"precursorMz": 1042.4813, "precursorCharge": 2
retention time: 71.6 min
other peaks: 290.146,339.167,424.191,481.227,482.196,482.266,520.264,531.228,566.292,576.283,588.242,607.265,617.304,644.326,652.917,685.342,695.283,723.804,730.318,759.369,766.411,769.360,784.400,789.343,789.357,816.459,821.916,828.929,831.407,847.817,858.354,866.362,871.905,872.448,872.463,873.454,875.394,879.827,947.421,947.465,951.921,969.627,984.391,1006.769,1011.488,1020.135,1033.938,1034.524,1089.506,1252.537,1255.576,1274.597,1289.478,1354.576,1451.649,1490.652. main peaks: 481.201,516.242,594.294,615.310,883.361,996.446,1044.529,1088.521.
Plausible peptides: {"(pyro)-QPSGAGLC(pam)DISEGTVVPEDR": "90%"}
Mods: cyclisation to pyroglutamate on the N-terminus and propionamide on C8
Molecular formula: C86H138N24O34S
Share of listed intensity explained: 49%
Bond coverage: 8 of 19
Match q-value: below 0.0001
Protein's organism: Homo sapiens
Identified fragments:
290.15,y2
481.20,b6
516.24,y4
566.29,a7
576.28,b7-H2O
594.29,b7
615.31,y5
872.45,y8
883.36,b9
996.45,b10
1088.52,y10
1451.65,b15-H2O

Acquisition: Source species: Homo sapiens. The sample: material: cerebral cortex; clinical group: chronic traumatic encephalopathy; extract: sarkosyl-insoluble fraction. The digesting enzyme was trypsin. Measurements were performed with timsTOF Pro as the instrument.